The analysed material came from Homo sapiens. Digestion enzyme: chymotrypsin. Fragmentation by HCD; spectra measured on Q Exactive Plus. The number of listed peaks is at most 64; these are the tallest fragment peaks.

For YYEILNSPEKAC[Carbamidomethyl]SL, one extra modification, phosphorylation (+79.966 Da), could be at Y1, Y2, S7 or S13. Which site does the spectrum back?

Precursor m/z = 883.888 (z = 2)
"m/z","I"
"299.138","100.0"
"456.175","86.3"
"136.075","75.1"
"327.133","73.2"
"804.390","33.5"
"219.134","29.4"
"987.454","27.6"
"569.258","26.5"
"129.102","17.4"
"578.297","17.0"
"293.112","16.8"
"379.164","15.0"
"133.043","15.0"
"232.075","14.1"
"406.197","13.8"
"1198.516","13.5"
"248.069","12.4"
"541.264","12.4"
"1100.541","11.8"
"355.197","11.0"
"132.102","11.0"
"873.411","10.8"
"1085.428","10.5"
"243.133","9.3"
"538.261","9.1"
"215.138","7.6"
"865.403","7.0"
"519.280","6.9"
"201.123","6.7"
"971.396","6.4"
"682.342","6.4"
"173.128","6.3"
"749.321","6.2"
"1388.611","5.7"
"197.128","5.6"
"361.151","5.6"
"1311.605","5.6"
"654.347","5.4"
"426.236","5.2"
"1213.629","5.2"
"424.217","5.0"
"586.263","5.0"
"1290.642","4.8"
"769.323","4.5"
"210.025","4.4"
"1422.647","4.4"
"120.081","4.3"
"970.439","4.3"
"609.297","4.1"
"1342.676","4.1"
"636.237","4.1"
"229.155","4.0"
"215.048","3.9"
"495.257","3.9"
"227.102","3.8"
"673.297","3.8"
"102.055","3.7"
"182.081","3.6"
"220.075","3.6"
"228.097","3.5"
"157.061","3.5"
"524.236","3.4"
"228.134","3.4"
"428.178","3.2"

b_2 at 327.133, b_3 at 456.175 and b_4 at 569.258 will fit S7 but will not fit Y2. ion(s): b_2 at 327.133, b_3 at 456.175 and b_4 at 569.258 | fits: S7 | does not fit: Y1. The site that agrees with y_2 at 219.134, y_5 at 578.297 and y_7 at 804.390 is S7 and not S13. YYEILNS[Phospho]PEKAC[Carbamidomethyl]SL, modified at S7.

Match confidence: 99%
Fragment matches:
102.055  imm(E)
132.102  y_1
133.043  imm(C(cam))
136.075  imm(Y)
201.123  y_2-H2O
215.138  internal EI-CO
219.134  y_2
220.075  internal C[Carbamidomethyl]S-CO
227.102  internal PE
228.134  internal LN
232.075  internal AC[Carbamidomethyl]
243.133  internal EI
248.069  internal C[Carbamidomethyl]S
293.112  internal YE
299.138  a_2
327.133  b_2
355.197  internal PEK
361.151  y_3-H2O
379.164  y_3
406.197  internal YEI
426.236  internal PEKA
428.178  a_3
456.175  b_3
519.280  internal YEIL
541.264  a_4
569.258  b_4
578.297  y_5
586.263  internal PEKAC[Carbamidomethyl]
654.347  a_5
673.297  internal PEKAC[Carbamidomethyl]S
682.342  b_5
804.390  y_7
865.403  b_7-H3PO4
873.411  y_8-H3PO4
971.396  y_8
987.454  y_9-H3PO4
1085.428  y_9
1100.541  y_10-H3PO4
1198.516  y_10
1213.629  y_11-H3PO4
1290.642  b_11-H3PO4
1311.605  y_11
1342.676  y_12-H3PO4
1388.611  b_11